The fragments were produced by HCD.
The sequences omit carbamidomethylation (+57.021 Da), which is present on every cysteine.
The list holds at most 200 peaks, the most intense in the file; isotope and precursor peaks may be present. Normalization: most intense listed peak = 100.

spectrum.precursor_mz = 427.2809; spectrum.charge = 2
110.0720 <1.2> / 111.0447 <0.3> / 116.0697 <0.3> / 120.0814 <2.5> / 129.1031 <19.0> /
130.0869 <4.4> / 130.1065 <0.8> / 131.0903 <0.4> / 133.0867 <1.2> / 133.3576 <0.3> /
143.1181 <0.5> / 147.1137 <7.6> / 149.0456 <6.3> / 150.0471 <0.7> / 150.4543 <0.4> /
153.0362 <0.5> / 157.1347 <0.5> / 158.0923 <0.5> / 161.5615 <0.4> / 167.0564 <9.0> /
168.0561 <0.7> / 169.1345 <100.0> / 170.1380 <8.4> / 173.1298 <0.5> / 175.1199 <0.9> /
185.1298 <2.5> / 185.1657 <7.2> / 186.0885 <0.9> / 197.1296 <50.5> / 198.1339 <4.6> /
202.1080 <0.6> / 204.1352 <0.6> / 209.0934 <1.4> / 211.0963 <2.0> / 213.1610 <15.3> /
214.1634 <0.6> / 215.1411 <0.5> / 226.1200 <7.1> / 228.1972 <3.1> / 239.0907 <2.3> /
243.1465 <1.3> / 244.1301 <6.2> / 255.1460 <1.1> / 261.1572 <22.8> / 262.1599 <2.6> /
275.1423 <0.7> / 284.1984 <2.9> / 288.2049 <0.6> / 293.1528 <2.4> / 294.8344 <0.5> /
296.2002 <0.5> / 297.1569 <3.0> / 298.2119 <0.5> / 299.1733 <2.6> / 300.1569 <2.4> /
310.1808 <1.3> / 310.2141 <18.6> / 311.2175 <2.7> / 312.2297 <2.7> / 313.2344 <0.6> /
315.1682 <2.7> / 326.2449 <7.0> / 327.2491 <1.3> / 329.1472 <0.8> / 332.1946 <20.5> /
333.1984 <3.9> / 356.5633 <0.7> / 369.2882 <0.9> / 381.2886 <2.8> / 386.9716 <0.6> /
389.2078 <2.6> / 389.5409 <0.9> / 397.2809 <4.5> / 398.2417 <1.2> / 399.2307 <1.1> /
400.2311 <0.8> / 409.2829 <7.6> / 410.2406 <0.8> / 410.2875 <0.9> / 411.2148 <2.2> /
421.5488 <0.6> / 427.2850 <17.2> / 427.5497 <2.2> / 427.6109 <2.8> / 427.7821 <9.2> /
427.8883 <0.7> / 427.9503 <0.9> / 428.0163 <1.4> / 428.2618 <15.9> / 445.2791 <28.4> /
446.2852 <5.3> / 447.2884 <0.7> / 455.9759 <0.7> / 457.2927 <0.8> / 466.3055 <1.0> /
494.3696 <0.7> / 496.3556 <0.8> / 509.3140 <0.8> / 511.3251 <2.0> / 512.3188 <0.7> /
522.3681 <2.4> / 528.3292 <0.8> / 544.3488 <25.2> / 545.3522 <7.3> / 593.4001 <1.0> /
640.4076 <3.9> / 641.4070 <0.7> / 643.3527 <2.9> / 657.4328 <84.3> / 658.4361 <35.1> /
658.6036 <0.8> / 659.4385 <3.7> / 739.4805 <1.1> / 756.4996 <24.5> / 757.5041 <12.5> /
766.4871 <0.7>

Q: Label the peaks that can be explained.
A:
169.1345 → a2
657.4328 → y6
197.1296 → b2
658.4361 → y6 13C
445.2791 → y4
544.3488 → y5
756.4996 → y7
261.1572 → y2
332.1946 → y3
129.1031 → y1-H2O
310.2141 → b3
213.1610 → int(VL)
757.5041 → y7 13C
170.1380 → a2 13C
147.1137 → y1
409.2829 → b4
545.3522 → y5 13C
185.1657 → int(VL-CO)
326.2449 → int(LVL)
244.1301 → y2-NH3
446.2852 → y4 13C
198.1339 → b2 13C
397.2809 → int(LVLA)
130.0869 → y1-NH3
640.4076 → y6-NH3
333.1984 → y3 13C
659.4385 → y6 13C2
284.1984 → int(VLA)
381.2886 → a4
311.2175 → b3 13C
312.2297 → int(VLV)
315.1682 → y3-NH3
299.1733 → int(LAN)
262.1599 → y2 13C
185.1298 → int(LA)
522.3681 → b5
243.1465 → y2-H2O
327.2491 → int(LVL) 13C
398.2417 → int(VLAN)
739.4805 → y7-NH3
593.4001 → b6
410.2875 → b4 13C
186.0885 → int(AN)
130.1065 → y1-H2O 13C
641.4070 → y6-NH3 13C
494.3696 → a5
447.2884 → y4 13C2
313.2344 → int(VLV) 13C
214.1634 → int(VL) 13C
157.1347 → int(LA-CO)
158.0923 → int(AN-CO)
131.0903 → y1-NH3 13C

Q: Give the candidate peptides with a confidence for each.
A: PVLVLANK, probability 0.99

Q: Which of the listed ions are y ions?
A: y1, y2, y3, y4, y5, y6 and y7.